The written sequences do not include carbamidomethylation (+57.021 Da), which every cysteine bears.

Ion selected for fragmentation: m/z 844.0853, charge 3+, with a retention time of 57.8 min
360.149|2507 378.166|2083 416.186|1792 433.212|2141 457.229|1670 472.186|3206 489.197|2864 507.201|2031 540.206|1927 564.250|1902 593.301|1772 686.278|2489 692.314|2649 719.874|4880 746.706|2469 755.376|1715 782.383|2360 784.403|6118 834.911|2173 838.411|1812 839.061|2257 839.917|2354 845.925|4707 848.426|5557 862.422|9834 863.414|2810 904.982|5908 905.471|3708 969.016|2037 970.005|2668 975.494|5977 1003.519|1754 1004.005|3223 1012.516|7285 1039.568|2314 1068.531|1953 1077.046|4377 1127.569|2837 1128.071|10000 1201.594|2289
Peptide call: EFTESQLQEGK(ac)HVIGLQMGSNR
Probability correct: 0.55
Also possible: none of these (confidence 0.45)
Precursor neutral mass: 2529.234 Da
Peak annotations:
| m/z | ion |
|---|---|
| 360.149 | b3-H2O |
| 378.166 | b3 |
| 416.186 | y4-NH3 |
| 433.212 | y4 |
| 489.197 | b4-H2O |
| 507.201 | b4 |
| 564.250 | y5 |
| 692.314 | y6 |
| 719.874 | y13++ |
| 784.403 | y14++ |
| 834.911 | b14++ |
| 838.411 | precursor-NH3+++ |
| 839.917 | y15-NH3++ |
| 848.426 | y15++ |
| 862.422 | y8 |
| 863.414 | b15++ |
| 904.982 | y16++ |
| 969.016 | y17++ |
| 975.494 | y9 |
| 1003.519 | y18-H2O++ |
| 1004.005 | y18-NH3++ |
| 1012.516 | y18++ |
| 1068.531 | y19-NH3++ |
| 1077.046 | y19++ |
| 1127.569 | y20++ |

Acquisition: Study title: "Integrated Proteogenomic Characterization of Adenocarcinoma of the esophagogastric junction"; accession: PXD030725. The analysed material came from Homo sapiens. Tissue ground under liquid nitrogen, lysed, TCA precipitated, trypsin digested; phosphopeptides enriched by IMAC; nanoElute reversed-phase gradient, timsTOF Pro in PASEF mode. Sample conditions: material: esophagogastric junction tissue. Protease used: trypsin.